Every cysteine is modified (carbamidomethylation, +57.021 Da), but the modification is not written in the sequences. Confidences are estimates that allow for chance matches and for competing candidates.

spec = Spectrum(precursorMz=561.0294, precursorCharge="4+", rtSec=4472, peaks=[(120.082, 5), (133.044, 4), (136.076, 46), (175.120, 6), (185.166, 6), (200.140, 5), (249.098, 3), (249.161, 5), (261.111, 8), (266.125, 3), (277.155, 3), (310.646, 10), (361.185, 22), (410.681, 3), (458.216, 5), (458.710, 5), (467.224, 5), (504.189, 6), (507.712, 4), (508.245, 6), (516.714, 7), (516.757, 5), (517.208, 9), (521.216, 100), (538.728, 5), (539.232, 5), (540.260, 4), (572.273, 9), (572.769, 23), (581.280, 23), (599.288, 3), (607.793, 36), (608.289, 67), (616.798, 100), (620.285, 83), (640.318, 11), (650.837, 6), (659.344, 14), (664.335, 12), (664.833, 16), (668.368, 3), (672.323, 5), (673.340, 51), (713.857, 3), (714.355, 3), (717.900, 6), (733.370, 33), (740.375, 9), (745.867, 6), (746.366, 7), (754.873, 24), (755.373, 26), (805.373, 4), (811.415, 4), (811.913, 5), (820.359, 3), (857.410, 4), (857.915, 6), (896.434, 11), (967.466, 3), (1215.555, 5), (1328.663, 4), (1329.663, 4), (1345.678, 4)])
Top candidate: QHLCGSHLVEALYLVCGER [0.99]
Formula: C96H153N29O29S2 | Calculated mass: 2240.0830 Da | Precursor error: +2.4 ppm | Intensity explained: 85% | Cleavages seen: 12 of 18 | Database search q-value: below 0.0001 | From protein: Insulin-2 (Ins2, P01326) | Location: 28-46 | Order not fixed by the main ion series: Q1-H2, L3-H7, G17-E18
Assignments:
133.04,imm C(cam)
136.08,imm Y
175.12,y1+
249.10,b2-NH3+
249.16,internal-LY-CO
261.11,y4++
266.13,b2+
277.16,internal-LY
310.65,y5++
361.19,y3+
410.68,b7++
458.22,b8-H2O++
458.71,b8-NH3++
467.22,b8++
504.19,y4-NH3+
508.25,b9-NH3++
516.76,b9++
521.22,y4+
572.27,b10-H2O++
572.77,b10-NH3++
581.28,b10++
607.79,b11-H2O++
608.29,b11-NH3++
616.80,b11++
620.29,y5+
664.34,b12-H2O++
664.83,b12-NH3++
673.34,b12++
733.37,y6+
745.87,b13-H2O++
746.37,b13-NH3++
754.87,b13++
755.37,b13++ isotope
811.42,b14++
811.91,b14++ isotope
820.36,b7+
896.43,y7+
1215.56,b11-NH3+
1345.68,b12+

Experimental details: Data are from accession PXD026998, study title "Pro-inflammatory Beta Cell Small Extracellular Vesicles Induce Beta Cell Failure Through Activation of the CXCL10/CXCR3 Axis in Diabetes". Sampled organism(s): Mus musculus. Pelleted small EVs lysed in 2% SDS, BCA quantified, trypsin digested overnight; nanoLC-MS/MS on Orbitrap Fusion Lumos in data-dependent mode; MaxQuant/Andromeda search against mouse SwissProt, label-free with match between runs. Sample conditions: strain: MIN6; material: small extracellular vesicles from beta cells; treatment: pro-inflammatory cytokines. The protease used was trypsin. MS instrument: Orbitrap Fusion Lumos | fragmentation: HCD.